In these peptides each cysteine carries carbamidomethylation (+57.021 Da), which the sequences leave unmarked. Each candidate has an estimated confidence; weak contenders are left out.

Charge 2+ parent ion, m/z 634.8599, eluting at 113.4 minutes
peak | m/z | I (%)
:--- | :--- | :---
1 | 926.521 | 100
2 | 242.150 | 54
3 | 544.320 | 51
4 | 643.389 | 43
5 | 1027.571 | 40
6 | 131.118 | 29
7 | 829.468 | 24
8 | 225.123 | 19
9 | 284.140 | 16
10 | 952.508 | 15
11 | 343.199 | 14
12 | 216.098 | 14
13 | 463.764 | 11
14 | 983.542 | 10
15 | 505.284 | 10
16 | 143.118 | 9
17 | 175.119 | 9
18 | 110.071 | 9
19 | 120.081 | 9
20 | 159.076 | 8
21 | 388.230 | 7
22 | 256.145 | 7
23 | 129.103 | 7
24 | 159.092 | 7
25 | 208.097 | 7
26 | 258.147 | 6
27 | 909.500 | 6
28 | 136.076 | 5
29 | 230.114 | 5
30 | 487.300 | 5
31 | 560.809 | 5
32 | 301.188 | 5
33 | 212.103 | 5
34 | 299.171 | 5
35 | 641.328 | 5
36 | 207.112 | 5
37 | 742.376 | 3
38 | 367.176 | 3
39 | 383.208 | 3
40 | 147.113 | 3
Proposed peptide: LQTPWVGVVNR - very strong
Calculated monoisotopic mass: 1267.7037 Da; Precursor mass error: +1.2 ppm; Bond coverage: 8 of 10; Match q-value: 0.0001; Source protein: Dynamin-related protein (SHCRBa_165_I15_R_180, A0A059Q333); Location: 232-242; Observed mass: 1267.705 Da; Order taken from the database: L1-Q2, V9-N10
Interpreted peaks:
y1: 175.119
y3: 388.230
y4: 487.300
y5: 544.320
y6: 643.389
y7: 829.468
y8: 926.521
y8 2+: 463.764
y9: 1027.571
b2: 242.150
b3: 343.199
y8-NH3: 909.500
y9-H2O 2+: 505.284
b2-NH3: 225.123
internal-QT-H2O: 212.103
internal-QT: 230.114
internal-PW-CO: 256.145
internal-PW: 284.140
internal-PWV: 383.208
Imm-W: 159.092

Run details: Digestion was done with trypsin. Source instrument: Q Exactive.